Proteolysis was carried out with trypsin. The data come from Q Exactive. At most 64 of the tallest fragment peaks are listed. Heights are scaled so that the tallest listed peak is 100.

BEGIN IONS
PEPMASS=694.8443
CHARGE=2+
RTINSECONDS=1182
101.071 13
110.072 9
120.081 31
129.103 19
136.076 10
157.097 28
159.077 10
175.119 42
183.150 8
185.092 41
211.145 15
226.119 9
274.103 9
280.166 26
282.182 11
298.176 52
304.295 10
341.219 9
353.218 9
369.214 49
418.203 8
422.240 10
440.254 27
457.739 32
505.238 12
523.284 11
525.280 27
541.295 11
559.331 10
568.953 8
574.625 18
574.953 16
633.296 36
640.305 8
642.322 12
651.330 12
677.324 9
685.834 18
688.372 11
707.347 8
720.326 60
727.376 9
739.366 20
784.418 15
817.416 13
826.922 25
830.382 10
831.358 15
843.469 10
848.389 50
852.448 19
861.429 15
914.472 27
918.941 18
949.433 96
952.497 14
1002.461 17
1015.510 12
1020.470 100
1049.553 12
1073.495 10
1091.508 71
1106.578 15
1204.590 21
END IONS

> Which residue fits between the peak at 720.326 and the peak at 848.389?
Gap of 128.063 observed, consistent with residue mass 128.059 for glutamine (Q).

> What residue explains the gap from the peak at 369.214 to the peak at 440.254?
Delta = 71.040; match: alanine (A) (residue mass 71.037).

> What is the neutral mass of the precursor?
A neutral mass of 1387.674 Da follows from (m/z − 1.00728) × 2.

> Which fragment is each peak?
175.119 is y1 +R, 418.203 is y4 +AGD, 505.238 is y5 +S, 633.296 is y7 +GA, 720.326 is y8 +S, 848.389 is y9 +Q, 949.433 is y10 +T, 1020.470 is y11 +A, 1091.508 is y12 +A, 1204.590 is y13 +L, 651.330 is y14++ +P, 185.092 is b2 +SP, 298.176 is b3 +L, 369.214 is b4 +A, 440.254 is b5 +A, 541.295 is b6 +T, 830.382 is y9-H2O, 831.358 is y9-NH3, 1002.461 is y11-H2O, 1073.495 is y12-H2O, 642.322 is y14-H2O++, 280.166 is b3-H2O, 422.240 is b5-H2O, 523.284 is b6-H2O, 739.366 is b8-NH3, 157.097 is a2, 341.219 is a4, 685.834 is parent-H2O++, 159.077 is AS internal, 183.150 is PL-CO internal, 211.145 is PL internal, 282.182 is PLA internal, 353.218 is PLAA internal, 101.071 is imm Q

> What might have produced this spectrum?
SPLAATQSGASAGDR
Confidence: confident, 99%

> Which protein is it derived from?
Protein phosphatase 2C domain-containing protein (TGGT1_224240, S7W4N8), residues 1095 to 1109.